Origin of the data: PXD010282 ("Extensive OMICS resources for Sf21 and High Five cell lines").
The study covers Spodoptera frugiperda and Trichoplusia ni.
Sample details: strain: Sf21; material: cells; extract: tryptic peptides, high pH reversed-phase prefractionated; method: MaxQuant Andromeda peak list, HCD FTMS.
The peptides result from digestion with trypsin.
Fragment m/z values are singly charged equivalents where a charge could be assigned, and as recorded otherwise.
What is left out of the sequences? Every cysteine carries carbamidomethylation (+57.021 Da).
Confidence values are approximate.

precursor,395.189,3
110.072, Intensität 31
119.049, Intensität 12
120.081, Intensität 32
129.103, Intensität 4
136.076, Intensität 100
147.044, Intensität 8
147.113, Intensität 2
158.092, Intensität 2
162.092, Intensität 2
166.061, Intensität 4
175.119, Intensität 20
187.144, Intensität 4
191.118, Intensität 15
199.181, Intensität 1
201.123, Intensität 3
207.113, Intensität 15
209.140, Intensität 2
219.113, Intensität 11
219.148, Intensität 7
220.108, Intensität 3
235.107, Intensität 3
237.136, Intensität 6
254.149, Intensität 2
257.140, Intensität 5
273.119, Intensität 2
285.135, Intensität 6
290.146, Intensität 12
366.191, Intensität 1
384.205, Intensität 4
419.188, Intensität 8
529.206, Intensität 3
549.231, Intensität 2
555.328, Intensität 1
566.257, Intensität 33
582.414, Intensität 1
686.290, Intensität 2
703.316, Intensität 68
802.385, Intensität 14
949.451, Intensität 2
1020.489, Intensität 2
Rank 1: YAFVHFEDR
Certainty: 99%
Not ruled out: none in contention
Modifications: none
Elemental formula: C56H74N14O15
Bonds covered: 8 of 8
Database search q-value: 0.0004
Neutral mass: 1182.545 Da
Specificity: one end was not made by the enzyme
Residues the ladder does not order: none
Explained peaks: 136.08 Imm-Y | 703.32 y5+ | 566.26 y4+ | 120.08 Imm-F | 110.07 Imm-H | 175.12 y1+ | 191.12 AF-CO internal | 207.11 a2+ | 802.39 y6+ | 290.15 y2+ | 219.11 AF internal | 419.19 y3+ | 285.14 HF internal | 237.14 VH internal | 257.14 HF-CO internal | 384.21 FVH internal | 235.11 b2+ | 529.21 HFED internal | 273.12 y2-NH3+ | 209.14 VH-CO internal | 949.45 y7+ | 1020.49 y8+ | 158.09 y1-NH3+ | 549.23 y4-NH3+ | 686.29 y5-NH3+